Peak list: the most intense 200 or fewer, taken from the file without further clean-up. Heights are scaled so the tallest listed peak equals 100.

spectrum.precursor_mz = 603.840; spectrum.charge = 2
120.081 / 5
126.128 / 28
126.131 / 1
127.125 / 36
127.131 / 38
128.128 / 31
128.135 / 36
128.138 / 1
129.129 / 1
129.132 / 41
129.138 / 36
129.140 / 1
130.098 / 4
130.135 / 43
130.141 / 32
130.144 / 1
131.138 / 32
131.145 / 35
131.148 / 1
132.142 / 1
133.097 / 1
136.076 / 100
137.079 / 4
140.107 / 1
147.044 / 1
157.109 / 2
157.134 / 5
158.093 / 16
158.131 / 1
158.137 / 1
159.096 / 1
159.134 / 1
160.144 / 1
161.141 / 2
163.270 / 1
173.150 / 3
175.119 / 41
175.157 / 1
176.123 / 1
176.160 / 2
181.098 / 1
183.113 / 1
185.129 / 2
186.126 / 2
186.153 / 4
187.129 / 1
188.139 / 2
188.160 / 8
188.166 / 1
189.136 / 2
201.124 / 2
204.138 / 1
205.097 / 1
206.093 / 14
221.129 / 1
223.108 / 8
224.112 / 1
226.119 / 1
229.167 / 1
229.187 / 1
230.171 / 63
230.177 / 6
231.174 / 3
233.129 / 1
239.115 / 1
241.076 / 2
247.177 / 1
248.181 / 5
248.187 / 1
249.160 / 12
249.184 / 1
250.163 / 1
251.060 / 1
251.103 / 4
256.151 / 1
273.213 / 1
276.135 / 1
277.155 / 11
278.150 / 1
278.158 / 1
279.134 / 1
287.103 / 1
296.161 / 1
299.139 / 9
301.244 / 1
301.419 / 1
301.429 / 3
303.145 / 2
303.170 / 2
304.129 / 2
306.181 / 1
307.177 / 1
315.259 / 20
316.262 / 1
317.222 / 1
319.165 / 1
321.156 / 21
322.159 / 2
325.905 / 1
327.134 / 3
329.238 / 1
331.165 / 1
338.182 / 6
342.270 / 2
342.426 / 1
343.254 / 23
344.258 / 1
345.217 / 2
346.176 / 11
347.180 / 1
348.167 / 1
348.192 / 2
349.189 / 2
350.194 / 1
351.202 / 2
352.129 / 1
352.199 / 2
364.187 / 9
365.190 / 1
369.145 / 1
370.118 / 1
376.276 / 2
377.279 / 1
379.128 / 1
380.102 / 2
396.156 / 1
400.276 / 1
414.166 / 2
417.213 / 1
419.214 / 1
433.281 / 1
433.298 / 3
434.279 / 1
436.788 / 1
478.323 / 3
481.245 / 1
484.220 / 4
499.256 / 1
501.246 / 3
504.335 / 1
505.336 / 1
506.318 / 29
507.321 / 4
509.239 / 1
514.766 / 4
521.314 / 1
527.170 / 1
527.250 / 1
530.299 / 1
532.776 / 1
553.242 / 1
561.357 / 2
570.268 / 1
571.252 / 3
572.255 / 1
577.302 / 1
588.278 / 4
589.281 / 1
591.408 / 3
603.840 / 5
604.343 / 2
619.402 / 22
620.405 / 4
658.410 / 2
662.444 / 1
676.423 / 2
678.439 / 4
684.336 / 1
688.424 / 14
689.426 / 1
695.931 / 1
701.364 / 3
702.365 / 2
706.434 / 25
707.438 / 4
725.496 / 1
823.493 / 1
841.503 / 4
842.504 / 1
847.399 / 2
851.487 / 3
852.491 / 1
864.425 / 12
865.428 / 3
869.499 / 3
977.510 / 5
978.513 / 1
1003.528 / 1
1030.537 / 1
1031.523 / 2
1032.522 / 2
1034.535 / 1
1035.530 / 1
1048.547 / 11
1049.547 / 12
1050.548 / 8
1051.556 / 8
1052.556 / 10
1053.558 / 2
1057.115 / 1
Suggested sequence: [+229.1629]-IYLSYYR (99%)
Modifications: a TMT 6/10/11-plex tag on the N-terminus
Molecular formula: C56[13C]4H88N11[15N]O14
Explained intensity: 81%
Bonds covered: 6 of 6
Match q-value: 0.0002
Protein: Vacuolar protein sorting-associated protein 52 homolog (Vps52, Q8C754)
Residues: 295-301
Measured neutral mass: 1205.665 Da
Residues the ladder does not order: none
Fragment annotation: 126.128 = tag reporter, 126.131 = tag reporter, 127.125 = tag reporter, 127.131 = tag reporter, 128.128 = tag reporter, 128.135 = tag reporter, 128.138 = tag reporter, 129.129 = tag reporter, 129.132 = tag reporter, 129.138 = tag reporter, 129.140 = tag reporter, 130.135 = tag reporter, 130.141 = tag reporter, 130.144 = tag reporter, 131.138 = tag reporter, 131.145 = tag reporter, 131.148 = tag reporter, 132.142 = tag reporter 13C, 136.076 = Y immonium, 137.079 = Y immonium 13C, 157.109 = y1-H2O, 158.093 = y1-NH3, 159.096 = y1-NH3 13C, 175.119 = y1, 176.123 = y1 13C, 183.113 = internal LS-H2O, 201.124 = internal LS, 223.108 = internal SY-CO, 224.112 = internal SY-CO 13C, 230.171 = whole tag, 231.174 = whole tag 13C, 249.160 = internal YL-CO, 250.163 = internal YL-CO 13C, 251.103 = internal SY, 277.155 = internal YL, 278.158 = internal YL 13C, 299.139 = internal YY-CO, 315.259 = a1, 316.262 = a1 13C, 321.156 = y2-NH3, 322.159 = y2-NH3 13C, 327.134 = internal YY, 338.182 = y2, 343.254 = b1, 344.258 = b1 13C, 346.176 = internal YLS-H2O, 347.180 = internal YLS-H2O 13C, 364.187 = internal YLS, 365.190 = internal YLS 13C, 396.156 = internal SYY-H2O, 414.166 = internal SYY, 478.323 = a2, 484.220 = y3-NH3, 501.246 = y3, 506.318 = b2, 507.321 = b2 13C, 527.250 = internal YLSY, 570.268 = y4-H2O, 571.252 = y4-NH3, 572.255 = y4-NH3 13C, 588.278 = y4, 589.281 = y4 13C, 591.408 = a3, 603.840 = parent++, 604.343 = parent++ 13C, 619.402 = b3, 620.405 = b3 13C, 678.439 = a4, 684.336 = y5-NH3, 688.424 = b4-H2O, 689.426 = b4-H2O 13C, 701.364 = y5, 702.365 = y5 13C, 706.434 = b4, 707.438 = b4 13C, 841.503 = a5, 842.504 = a5 13C, 847.399 = y6-NH3, 851.487 = b5-H2O, 852.491 = b5-H2O 13C, 864.425 = y6, 865.428 = y6 13C, 869.499 = b5

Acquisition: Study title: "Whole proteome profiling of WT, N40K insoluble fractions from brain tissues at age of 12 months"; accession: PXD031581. The origin of the sample is Mus musculus. Sample conditions: run type: fraction series; material: hippocampus; time: 12 months of age; extract: RIPA-insoluble fraction (8 M urea, 2% SDS); tmt mix: wild type and N40K transgenic; fraction: 35. The peptides come from proteins digested with trypsin. Instrument and fragmentation method: Q Exactive HF, HCD.